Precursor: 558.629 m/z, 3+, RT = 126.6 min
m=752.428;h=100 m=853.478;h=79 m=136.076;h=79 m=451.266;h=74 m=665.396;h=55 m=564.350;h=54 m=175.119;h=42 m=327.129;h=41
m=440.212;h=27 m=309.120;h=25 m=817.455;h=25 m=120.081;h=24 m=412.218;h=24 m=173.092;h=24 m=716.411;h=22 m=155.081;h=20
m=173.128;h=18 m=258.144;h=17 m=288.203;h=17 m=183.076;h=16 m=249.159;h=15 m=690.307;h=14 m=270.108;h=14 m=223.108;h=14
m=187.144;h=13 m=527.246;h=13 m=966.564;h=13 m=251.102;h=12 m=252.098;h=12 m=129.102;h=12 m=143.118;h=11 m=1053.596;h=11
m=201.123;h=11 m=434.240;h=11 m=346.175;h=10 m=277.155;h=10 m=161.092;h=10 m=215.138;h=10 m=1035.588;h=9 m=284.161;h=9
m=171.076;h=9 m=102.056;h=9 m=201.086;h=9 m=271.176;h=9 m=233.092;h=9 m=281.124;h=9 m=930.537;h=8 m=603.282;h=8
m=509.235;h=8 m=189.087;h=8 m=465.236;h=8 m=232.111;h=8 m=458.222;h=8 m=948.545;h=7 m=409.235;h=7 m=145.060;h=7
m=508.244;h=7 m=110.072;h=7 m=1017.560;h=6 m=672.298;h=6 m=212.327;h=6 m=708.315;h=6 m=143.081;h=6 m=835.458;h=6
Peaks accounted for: y1 +R at 175.119; y2 +L at 288.203; y3 +Y at 451.266; y4 +L at 564.350; y5 +T at 665.396; y6 +S at 752.428; y7 +T at 853.478; y8 +L at 966.564; y9 +S at 1053.596; b2 +EA at 201.086; b5 +SGL at 458.222; b7 +YS at 708.315; y2-NH3 at 271.176; y3-NH3 at 434.240; y7-H2O at 835.458; y8-H2O at 948.545; y9-H2O at 1035.588; b2-H2O at 183.076; b3-H2O at 270.108; b4-H2O at 327.129; b5-H2O at 440.212; b6-H2O at 603.282; b7-H2O at 690.307; a1 at 102.056; a2 at 173.092; internal-SG at 145.060; internal-TS-CO at 161.092; internal-TS-H2O at 171.076; internal-SL-CO at 173.128; internal-LT-CO at 187.144; internal-TS at 189.087; internal-SL at 201.123; internal-LT at 215.138; internal-YS-CO at 223.108; internal-YS-H2O at 233.092; internal-LY-CO at 249.159; internal-YS at 251.102; internal-SGL at 258.144; internal-LY at 277.155; internal-YSLT at 465.236; imm. Y at 136.076
Best match: EASGLYSLTSTLYLR (confidence 99%)
Backbone bonds with an ion: 11 of 14; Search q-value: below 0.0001; Species: Mus musculus

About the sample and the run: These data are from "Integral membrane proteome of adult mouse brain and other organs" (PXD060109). Sample origin: Mus musculus. Sample conditions: genotype: wild type; material: lung; extract: integral membrane fraction (carbonate-extracted); time: adult. Cleavage enzyme: trypsin.